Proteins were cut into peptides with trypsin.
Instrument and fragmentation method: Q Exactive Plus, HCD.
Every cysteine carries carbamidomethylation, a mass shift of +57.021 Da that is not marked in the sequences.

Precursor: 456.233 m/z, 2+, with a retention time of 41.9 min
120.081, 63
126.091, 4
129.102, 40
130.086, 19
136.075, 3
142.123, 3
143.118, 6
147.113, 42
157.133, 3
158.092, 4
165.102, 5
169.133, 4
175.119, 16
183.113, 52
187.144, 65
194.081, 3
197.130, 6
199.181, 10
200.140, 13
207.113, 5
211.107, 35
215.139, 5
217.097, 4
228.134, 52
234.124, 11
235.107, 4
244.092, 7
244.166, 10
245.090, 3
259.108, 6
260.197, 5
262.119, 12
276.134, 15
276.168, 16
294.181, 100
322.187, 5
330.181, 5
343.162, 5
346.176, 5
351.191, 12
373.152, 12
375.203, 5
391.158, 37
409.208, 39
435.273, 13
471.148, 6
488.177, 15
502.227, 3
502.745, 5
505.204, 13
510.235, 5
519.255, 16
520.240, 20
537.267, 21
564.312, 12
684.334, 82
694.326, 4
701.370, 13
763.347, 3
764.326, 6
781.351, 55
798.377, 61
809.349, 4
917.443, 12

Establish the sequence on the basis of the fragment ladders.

The precursor ion (m/z 456.233, charge 2+) has a neutral mass of 910.451 Da.

y ladder from the C-terminus, baseline water + proton = 19.018:
y1 147.113: +128.095 = K
y2 294.181: +147.068 = F
y3 409.208: +115.027 = D
y4 537.267: +128.059 = Q
y5 684.334: +147.067 = F
y6 798.377: +114.043 = N
End of the y ladder to MH+: 113.08 = L/I

The b series goes from the N-terminus, and its starting value is a proton (1.007):
b2 228.134: +227.127 = a gap that may be A + R, or L/I + N, or Q + V (this step gives no order)
b3 375.203: +147.069 = F

Matched peptide: LNFQDFK. Calculated mass: 910.455 Da. These steps cannot tell L from I.

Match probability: 99%
Fragment annotation: 147.11: y1, 294.18: y2, 409.21: y3, 537.27: y4, 684.33: y5, 798.38: y6, 228.13: b2, 375.20: b3, 129.10: y1-H2O, 130.09: y1-NH3, 276.17: y2-H2O, 519.26: y4-H2O, 520.24: y4-NH3, 781.35: y6-NH3, 211.11: b2-NH3, 200.14: a2, 234.12: internal-NF-CO, 244.09: internal-QD, 262.12: internal-NF, 276.13: internal-FQ, 391.16: internal-FQD, 505.20: internal-NFQD, 120.08: immonium F